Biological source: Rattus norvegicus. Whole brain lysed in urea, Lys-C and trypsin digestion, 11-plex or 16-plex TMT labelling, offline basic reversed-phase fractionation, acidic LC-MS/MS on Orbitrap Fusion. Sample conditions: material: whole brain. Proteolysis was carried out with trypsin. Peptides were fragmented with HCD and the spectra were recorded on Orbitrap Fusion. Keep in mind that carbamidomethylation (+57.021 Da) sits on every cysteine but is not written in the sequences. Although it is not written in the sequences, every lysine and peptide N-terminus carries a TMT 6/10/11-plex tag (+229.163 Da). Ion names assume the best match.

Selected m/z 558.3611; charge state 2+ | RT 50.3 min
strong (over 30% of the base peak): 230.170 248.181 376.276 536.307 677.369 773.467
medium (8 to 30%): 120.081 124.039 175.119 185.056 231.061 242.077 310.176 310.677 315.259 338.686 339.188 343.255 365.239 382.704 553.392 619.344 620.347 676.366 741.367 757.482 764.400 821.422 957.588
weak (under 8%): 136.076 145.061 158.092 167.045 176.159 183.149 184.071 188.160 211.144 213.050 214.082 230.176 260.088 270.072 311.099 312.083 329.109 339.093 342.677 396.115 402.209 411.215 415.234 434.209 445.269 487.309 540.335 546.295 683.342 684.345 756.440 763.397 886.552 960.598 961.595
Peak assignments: 175.12 (y_1 +R); 773.47 (y_7); 343.26 (b_1 +L); 553.39 (b_3 +PL); 757.48 (b_5 +FG); 158.09 (y_1-NH3); 756.44 (y_7-NH3); 315.26 (a_1); 120.08 (immonium F); 230.17 (intact tag)
Proposed peptides:
#1 LPLFGLAR	0.95
Mods: only the fixed ones
Precursor mass error: +1.0 ppm
Intensity explained: 27%
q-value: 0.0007
Protein: Periaxin (Prx, Q63425)
Protein's organism: Rattus norvegicus
Stretches of unproven order: P2-L3, F4-G5, L6-A7